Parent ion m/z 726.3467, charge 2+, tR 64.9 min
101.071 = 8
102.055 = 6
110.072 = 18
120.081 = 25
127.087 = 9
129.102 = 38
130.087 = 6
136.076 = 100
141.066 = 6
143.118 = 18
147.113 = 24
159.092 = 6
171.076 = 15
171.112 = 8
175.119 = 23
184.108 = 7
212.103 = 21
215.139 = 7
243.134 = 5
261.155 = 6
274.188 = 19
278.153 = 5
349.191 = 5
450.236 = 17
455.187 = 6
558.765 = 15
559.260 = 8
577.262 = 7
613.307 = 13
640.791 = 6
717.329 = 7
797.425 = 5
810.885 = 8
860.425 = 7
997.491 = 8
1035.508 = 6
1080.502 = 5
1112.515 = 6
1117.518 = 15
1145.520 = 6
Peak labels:
| m/z | ion |
|---|---|
| 147.113 | y1+ |
| 278.153 | y2+ |
| 349.191 | y3+ |
| 450.236 | y4+ |
| 613.307 | y5+ |
| 797.425 | y7+ |
| 997.491 | y9+ |
| 1112.515 | y10+ |
| 212.103 | b2+ |
| 455.187 | b4+ |
| 129.102 | y1-H2O+ |
| 130.087 | y1-NH3+ |
| 184.108 | a2+ |
| 717.329 | prec-H2O++ |
| 101.071 | imm Q |
| 102.055 | imm E |
| 136.076 | imm Y |
Matches: {"PNQDAEALYTAMK": 0.99}
Calculated mass: 1450.6762 Da
Error: +1.8 ppm
Bonds covered: 9 of 12
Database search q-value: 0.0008
Measured neutral mass: 1450.679 Da
Specificity: one end was not made by the enzyme
Order not fixed by the main ion series: P1-N2, A5-E6, A7-L8

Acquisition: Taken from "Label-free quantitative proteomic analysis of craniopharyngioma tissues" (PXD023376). Species sampled: Homo sapiens. The sample: material: tumor tissue; clinical group: papillary craniopharyngioma. Proteolytic enzyme: trypsin. Fragment spectra were generated by HCD and measured on Q Exactive Plus.